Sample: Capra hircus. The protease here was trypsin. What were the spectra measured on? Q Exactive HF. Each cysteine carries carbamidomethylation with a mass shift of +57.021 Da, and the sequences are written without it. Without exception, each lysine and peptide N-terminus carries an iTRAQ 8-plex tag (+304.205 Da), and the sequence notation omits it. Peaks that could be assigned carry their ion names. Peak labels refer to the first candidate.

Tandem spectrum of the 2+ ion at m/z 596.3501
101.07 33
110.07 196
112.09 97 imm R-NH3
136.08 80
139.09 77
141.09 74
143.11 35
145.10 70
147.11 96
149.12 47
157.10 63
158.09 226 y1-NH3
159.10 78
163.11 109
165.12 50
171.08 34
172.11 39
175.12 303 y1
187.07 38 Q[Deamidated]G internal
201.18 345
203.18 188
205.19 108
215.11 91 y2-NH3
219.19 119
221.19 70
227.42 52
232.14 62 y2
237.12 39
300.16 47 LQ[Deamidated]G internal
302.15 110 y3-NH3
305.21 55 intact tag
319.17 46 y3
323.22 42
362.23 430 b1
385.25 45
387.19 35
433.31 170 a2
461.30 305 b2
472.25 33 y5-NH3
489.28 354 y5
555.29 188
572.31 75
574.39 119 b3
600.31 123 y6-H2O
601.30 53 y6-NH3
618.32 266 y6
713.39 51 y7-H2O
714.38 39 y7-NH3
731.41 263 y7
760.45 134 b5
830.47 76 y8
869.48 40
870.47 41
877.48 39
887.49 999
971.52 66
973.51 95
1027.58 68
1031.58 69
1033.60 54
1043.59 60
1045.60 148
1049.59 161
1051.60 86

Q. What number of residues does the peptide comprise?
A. Residue count: 9.

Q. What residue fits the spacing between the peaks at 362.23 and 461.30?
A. Measured gap 99.07 versus residue mass 99.07: a match to valine (V).

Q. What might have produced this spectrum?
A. GVLQ[Deamidated]GLSGR (confidence 0.99)

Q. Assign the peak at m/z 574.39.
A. The identity of the m/z 574.39 peak is b3: the first 3 residues (GVL), charge 1+.

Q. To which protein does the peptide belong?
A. EMILIN-1 (A0A8C2RKQ7), residues 201 to 209 (shared; other genes: 1).

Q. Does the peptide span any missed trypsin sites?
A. None.

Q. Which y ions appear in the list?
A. y1, y2, y3, y5, y6, y7 and y8.